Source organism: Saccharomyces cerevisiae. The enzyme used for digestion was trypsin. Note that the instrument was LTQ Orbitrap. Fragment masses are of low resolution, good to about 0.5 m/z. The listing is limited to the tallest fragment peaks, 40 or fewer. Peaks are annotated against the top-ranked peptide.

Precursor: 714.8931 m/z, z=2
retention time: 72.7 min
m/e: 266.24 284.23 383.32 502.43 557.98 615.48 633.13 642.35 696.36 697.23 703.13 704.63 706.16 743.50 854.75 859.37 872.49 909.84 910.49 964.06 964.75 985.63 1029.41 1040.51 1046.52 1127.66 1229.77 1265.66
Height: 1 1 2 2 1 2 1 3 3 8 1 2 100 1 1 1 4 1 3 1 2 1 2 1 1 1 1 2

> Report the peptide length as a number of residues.
The peptide has 12 residues.

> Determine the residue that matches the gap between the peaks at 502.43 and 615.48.
That is a gap of 113.05, so it matches leucine or isoleucine (L/I) (residue mass 113.08).

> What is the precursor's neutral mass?
Subtract 1.00728 from the m/z and multiply the result by 2: 1427.772 Da.

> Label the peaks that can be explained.
502.43 -> y4 | 615.48 -> y5 +I | 872.49 -> y7 +EQ | 1040.51 -> b9 | 910.49 -> b8-NH3 | 706.16 -> parent-H2O²⁺

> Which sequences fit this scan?
QADEIEQILVHK[+6.0201] - 99%

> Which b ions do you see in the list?
b9.

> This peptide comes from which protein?
Actin-related protein 2/3 complex subunit 4 (ARC19, P33204), residues 79 to 90.